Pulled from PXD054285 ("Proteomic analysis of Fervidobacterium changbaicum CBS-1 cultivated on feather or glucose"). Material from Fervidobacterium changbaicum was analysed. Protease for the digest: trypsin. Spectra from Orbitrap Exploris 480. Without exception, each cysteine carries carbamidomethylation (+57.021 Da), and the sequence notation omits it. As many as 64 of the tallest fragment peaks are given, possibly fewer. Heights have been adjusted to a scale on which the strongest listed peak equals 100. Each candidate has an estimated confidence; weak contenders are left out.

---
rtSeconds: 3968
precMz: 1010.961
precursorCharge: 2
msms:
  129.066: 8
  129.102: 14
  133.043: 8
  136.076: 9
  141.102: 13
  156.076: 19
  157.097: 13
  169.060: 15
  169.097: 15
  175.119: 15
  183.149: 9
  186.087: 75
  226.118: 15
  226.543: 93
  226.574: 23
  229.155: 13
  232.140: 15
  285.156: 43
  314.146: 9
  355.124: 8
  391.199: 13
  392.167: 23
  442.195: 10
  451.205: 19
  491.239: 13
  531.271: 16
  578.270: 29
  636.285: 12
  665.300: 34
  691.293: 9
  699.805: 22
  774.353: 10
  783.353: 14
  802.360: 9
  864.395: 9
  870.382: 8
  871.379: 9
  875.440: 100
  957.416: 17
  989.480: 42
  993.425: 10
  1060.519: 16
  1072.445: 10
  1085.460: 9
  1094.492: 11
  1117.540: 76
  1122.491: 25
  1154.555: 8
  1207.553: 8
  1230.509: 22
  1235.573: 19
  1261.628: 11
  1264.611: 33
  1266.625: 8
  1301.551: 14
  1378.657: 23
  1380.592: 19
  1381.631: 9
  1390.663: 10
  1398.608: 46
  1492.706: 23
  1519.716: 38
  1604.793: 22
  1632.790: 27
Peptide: GVEDQNNFGANPLSSVCGR
Reliability: 99%
Other candidates: none found
Chemical formula: C82H129N27O31S
Monoisotopic mass: 2019.9069 Da
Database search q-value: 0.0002
From protein: 4Fe-4S dicluster domain-containing protein (CBS1_07675, A0ABX5QT49)
Protein's organism: Fervidobacterium changbaicum
Observed mass: 2019.907 Da
Order not shown by the fragments: G1-V2, E3-Q5, P12-L13
What each peak is:
175.12 y_1
232.14 y_2
392.17 y_3
491.24 y_4
578.27 y_5
665.30 y_6
875.44 y_8
989.48 y_9
1060.52 y_10
1117.54 y_11
1264.61 y_12
1378.66 y_13
1492.71 y_14
157.10 b_2
802.36 y_15-NH3(2+)
129.10 a_2
133.04 imm C(cam)